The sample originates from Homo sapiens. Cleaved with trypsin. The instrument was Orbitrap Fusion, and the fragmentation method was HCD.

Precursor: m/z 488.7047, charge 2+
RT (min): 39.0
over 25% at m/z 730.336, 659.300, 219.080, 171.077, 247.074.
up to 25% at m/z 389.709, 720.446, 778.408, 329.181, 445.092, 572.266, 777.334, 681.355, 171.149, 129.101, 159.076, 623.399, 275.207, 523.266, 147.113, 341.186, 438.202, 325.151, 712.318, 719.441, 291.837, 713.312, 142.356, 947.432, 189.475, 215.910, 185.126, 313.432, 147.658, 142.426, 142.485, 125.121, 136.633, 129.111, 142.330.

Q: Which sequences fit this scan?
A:
  DMASNEGSR(+10) (confidence 99%)

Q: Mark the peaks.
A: 730.336 = y7, 659.300 = y6, 219.080 = a2, 247.074 = b2, 329.181 = y3, 572.266 = y5, 159.076 = internal AS, 712.318 = y7-H2O, 713.312 = y7-NH3, 185.126 = y1

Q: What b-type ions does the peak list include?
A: b2.